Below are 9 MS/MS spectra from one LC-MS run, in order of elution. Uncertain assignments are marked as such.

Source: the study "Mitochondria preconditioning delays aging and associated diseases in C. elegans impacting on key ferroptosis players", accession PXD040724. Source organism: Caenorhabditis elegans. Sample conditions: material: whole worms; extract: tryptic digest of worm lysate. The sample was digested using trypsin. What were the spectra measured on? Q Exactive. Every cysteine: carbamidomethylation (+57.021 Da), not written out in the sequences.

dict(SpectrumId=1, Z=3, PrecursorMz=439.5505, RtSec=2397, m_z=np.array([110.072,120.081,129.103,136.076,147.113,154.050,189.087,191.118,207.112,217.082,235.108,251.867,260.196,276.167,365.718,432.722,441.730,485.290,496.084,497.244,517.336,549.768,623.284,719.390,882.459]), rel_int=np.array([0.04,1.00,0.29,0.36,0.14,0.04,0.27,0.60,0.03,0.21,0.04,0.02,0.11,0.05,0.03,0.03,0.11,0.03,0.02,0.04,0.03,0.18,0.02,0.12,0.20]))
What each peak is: 147.11 -> y1, 260.20 -> y2, 517.34 -> y4, 719.39 -> y6, 882.46 -> y7, 441.73 -> y7^2+, 549.77 -> y9^2+, 129.10 -> y1-H2O, 432.72 -> y7-H2O^2+, 497.24 -> y8-H2O^2+, 191.12 -> a2, 189.09 -> internal-SE-CO, 207.11 -> internal-FS-CO, 217.08 -> internal-SE, 235.11 -> internal-FS, 120.08 -> imm. F, 136.08 -> imm. Y
Putative IDs:
* AFSEYSDKELK: 99%
PTMs: none; Error: +0.1 ppm; Bonds covered: 6 of 10; Stretches of unproven order: A1-F2, S3-E4, S6-D7, K8-E9

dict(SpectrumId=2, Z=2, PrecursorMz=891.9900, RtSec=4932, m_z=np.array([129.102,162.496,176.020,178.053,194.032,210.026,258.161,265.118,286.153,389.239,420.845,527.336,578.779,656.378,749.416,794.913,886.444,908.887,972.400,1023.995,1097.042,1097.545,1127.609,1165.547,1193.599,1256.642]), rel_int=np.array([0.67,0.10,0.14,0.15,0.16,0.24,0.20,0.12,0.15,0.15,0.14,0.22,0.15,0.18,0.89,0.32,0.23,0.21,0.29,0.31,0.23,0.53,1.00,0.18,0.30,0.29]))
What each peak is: 389.24 -> y3, 1127.61 -> y10, 1256.64 -> y11, 749.42 -> y13^2+, 286.15 -> b2, 527.34 -> b4, 656.38 -> b5, 129.10 -> y1-H2O, 258.16 -> a2
Putative IDs:
* WVKLEPNQSAQILEK: 90%
PTMs: none; Error: -1.2 ppm; Bonds covered: 4 of 14; Stretches of unproven order: W1-V2, K3-L4, P6-I12, L13-K15

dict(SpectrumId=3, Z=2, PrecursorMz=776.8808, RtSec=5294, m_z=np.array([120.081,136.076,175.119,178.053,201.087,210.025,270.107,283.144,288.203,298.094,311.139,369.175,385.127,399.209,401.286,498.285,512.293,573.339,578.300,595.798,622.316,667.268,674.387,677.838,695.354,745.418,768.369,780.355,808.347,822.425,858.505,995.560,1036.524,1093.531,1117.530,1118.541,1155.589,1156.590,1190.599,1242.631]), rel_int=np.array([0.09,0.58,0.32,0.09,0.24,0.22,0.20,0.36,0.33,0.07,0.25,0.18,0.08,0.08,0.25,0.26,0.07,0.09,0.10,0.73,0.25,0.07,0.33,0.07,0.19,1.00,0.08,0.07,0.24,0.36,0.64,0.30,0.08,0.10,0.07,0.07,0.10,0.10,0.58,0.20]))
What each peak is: 175.12 -> y1, 288.20 -> y2, 401.29 -> y3, 573.34 -> y5, 674.39 -> y6, 745.42 -> y7, 858.51 -> y8, 995.56 -> y9, 498.29 -> y9^2+, 1155.59 -> y10, 578.30 -> y10^2+, 1242.63 -> y11, 695.35 -> y12^2+, 311.14 -> b2, 808.35 -> b6, 283.14 -> a2, 768.37 -> p-NH3^2+, 298.09 -> internal-CH, 385.13 -> internal-SCH, 120.08 -> imm. F, 136.08 -> imm. Y, 1156.59 -> y10 isotope
Putative IDs:
* YFSCHLATGDLLR: 99%
PTMs: only the fixed ones; Error: -2.2 ppm; Bonds covered: 11 of 12; Stretches of unproven order: G9-D10

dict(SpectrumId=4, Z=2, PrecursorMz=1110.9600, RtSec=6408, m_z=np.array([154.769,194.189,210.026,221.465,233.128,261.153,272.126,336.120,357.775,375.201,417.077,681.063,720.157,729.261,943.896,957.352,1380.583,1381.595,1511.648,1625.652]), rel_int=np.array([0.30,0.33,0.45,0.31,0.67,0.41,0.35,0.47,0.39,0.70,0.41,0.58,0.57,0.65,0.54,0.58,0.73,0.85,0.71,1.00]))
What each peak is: 261.15 -> y2, 375.20 -> y3, 1380.58 -> y10, 1511.65 -> y11, 1625.65 -> y12, 336.12 -> b3, 1381.60 -> y10 isotope
Putative IDs:
* YGDPYNMYQDCYLYNNK: 90%
PTMs: only the fixed ones; Error: +5.7 ppm; Bonds covered: 6 of 16; Stretches of unproven order: Y1-D3, P4-Y5, Y8-Y14, N16-K17

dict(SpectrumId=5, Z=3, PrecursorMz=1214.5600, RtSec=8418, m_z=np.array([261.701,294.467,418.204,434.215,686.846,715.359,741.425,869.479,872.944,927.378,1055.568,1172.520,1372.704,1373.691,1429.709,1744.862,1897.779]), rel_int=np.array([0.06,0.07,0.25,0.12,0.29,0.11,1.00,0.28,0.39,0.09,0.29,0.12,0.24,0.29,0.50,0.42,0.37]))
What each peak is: 418.20 -> y3, 741.43 -> y6, 869.48 -> y7, 1055.57 -> y8, 1372.70 -> y11, 686.85 -> y11^2+, 1429.71 -> y12, 715.36 -> y12^2+, 1744.86 -> y15, 872.94 -> y15^2+, 434.22 -> b4, 1172.52 -> b12, 1897.78 -> b20
Putative IDs:
* YGGRPSYGGGGYGNGGGYGYPAFGPGYWQPLIQDR: 90%
PTMs: none; Error: +0.9 ppm; Bonds covered: 9 of 34; Stretches of unproven order: Y1-R4, P5-Y12, G13-Y20, P21-F23, P25-Y27, P30-I32, Q33-R35

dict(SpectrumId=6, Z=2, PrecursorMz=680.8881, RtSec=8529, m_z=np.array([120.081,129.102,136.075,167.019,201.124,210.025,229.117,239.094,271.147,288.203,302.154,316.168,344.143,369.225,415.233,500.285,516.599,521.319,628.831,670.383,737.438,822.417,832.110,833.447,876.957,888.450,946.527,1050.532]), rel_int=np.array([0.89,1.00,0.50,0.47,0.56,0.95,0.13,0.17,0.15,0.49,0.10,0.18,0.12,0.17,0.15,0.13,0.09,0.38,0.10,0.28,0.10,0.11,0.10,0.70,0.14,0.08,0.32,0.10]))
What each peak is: 288.20 -> y2, 500.29 -> y4, 670.38 -> y6, 833.45 -> y7, 946.53 -> y8, 316.17 -> b3, 415.23 -> b4, 302.15 -> internal-AMV, 136.08 -> imm. Y
Putative IDs:
* IAMVLYGIPDIR: 99%
PTMs: none; Error: +2.4 ppm; Bonds covered: 6 of 11; Stretches of unproven order: I1-M3, G7-I8, P9-D10, I11-R12

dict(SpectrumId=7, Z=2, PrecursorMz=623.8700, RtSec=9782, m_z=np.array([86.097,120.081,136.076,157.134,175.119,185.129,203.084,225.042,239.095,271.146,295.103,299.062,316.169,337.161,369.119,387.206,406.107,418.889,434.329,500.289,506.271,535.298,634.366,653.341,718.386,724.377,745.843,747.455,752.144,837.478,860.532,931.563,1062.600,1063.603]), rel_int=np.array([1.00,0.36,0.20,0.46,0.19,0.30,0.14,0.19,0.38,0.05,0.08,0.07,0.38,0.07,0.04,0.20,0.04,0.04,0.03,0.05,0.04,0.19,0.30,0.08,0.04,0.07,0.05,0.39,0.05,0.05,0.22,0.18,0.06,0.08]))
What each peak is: 175.12 -> y1, 535.30 -> y4, 634.37 -> y5, 747.46 -> y6, 860.53 -> y7, 931.56 -> y8, 1062.60 -> y9, 185.13 -> b2, 316.17 -> b3, 387.21 -> b4, 500.29 -> b5, 157.13 -> a2, 203.08 -> internal-MA, 86.10 -> imm. L/I, 120.08 -> imm. F, 1063.60 -> y9 isotope
Putative IDs:
* AIMALLVNFVR: 99%
PTMs: none; Error: -1.0 ppm; Bonds covered: 7 of 10; Stretches of unproven order: A1-I2, N8-V10

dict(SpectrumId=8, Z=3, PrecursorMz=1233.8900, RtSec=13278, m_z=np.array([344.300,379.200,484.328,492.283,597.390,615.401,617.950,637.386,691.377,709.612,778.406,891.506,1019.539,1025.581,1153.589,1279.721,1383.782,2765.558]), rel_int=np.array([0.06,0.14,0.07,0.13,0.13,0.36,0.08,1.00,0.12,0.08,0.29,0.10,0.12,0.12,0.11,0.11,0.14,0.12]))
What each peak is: 379.20 -> y3, 492.28 -> y4, 691.38 -> y6, 778.41 -> y7, 891.51 -> y8, 1019.54 -> y9, 1279.72 -> y11
Putative IDs:
* SVVFFNDVEEDDSELDQYECFLQLSAQIMTK: 60%

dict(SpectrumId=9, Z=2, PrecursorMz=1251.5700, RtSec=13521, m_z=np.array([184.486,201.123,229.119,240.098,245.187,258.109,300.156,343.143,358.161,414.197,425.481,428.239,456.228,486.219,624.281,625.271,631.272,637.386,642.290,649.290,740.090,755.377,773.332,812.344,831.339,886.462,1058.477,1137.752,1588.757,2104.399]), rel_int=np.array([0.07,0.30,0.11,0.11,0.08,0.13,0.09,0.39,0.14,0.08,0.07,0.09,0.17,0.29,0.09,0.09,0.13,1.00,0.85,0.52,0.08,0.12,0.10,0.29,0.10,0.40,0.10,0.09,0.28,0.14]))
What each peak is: 245.19 -> y2, 886.46 -> y8, 229.12 -> b2, 358.16 -> b3, 486.22 -> b4, 649.29 -> b5, 812.34 -> b6, 631.27 -> b5-H2O, 201.12 -> a2, 300.16 -> internal-IAD, 343.14 -> internal-PMN, 414.20 -> internal-NIAD, 456.23 -> internal-PMNI, 642.29 -> internal-PMNIAD
Putative IDs:
* DIEQYYSTQIDEMPMNIADII: 90%
PTMs: none; Error: -3.5 ppm; Bonds covered: 7 of 20; Stretches of unproven order: D1-I2, S7-M13, P14-D19